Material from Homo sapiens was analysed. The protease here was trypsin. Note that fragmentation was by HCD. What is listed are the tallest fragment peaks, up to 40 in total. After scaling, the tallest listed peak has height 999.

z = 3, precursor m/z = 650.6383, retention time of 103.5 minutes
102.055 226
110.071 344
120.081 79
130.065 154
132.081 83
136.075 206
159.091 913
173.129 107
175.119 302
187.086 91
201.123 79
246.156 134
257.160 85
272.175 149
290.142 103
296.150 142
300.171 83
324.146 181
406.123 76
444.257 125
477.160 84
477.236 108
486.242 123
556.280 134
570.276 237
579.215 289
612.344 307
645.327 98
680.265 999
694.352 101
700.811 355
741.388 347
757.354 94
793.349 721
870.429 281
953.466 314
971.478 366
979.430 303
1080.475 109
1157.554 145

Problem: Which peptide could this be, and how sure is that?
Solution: RISSPAEETWITC(+57.02)EDR [confident]

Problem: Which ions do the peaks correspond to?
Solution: 102.055 = imm(E), 159.091 = imm(W), 173.129 = int IS-CO, 175.119 = y1, 201.123 = int IS, 272.175 = int WI-CO, 290.142 = y2, 300.171 = int WI, 444.257 = b4, 477.236 = b9-H2O(2+), 486.242 = b9(2+), 570.276 = b10-H2O(2+), 579.215 = y4, 612.344 = b6, 680.265 = y5, 741.388 = b7, 757.354 = b13-H2O(2+), 793.349 = y6, 870.429 = b8, 953.466 = b9-H2O, 971.478 = b9, 979.430 = y7, 1080.475 = y8, 1157.554 = b10

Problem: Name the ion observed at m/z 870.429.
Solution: The ion b8 accounts for m/z 870.429: the first 8 residues (RISSPAEE), charge 1+.

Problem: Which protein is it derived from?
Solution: Scavenger receptor cysteine-rich type 1 protein M160 (CD163L1, Q9NR16), residues 1230 to 1245.

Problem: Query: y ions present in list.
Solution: y1, y2, y4, y5, y6, y7 and y8.